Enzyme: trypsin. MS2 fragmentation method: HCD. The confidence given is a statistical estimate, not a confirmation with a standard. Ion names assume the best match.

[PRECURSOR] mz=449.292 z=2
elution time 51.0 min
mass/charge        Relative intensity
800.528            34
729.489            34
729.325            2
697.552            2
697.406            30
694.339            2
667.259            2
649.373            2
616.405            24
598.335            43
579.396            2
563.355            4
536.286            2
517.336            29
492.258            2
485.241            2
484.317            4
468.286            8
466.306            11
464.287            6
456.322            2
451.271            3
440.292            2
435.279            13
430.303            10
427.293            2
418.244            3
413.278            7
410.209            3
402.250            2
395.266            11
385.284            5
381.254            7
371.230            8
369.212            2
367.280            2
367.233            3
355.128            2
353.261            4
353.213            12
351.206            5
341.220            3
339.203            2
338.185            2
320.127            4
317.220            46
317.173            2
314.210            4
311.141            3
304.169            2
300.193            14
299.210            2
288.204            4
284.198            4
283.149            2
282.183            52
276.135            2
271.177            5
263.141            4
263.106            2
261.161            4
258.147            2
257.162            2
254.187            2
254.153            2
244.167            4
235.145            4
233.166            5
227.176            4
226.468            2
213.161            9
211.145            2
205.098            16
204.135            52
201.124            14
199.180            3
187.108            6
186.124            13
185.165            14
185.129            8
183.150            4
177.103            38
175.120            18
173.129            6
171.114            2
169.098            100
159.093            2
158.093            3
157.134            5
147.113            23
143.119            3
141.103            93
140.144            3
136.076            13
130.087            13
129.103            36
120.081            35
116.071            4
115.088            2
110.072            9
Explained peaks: y1 (147.113), y2 (204.135), y3 (317.220), y4 (430.303), y5 (517.336), y6 (616.405), y7 (729.489), y8 (800.528), b2 (169.098), b3 (282.183), b4 (381.254), b5 (468.286), y1-H2O (129.103), y1-NH3 (130.087), y2-H2O (186.124), y2-NH3 (187.108), y3-H2O (299.210), y3-NH3 (300.193), y4-NH3 (413.278), b6-H2O (563.355), a2 (141.103), a3 (254.187), precursor-H2O 2+ (440.292), int. LG-CO (143.119), int. AL-CO (157.134), int. LG (171.114), int. SI-CO (173.129), int. AL (185.129), int. LV-CO (185.165), int. IL-CO (199.180), int. SI (201.124), int. LV (213.161), int. IL (227.176), int. ALV (284.198), int. SIL (314.210), int. ALVS (371.230)
Shortlist:
1. PALVSILGK	99%
Share of listed intensity explained: 64%
Bond coverage: 8 of 8
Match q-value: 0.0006
Precursor neutral mass: 896.569 Da
Specificity: one end was not made by the enzyme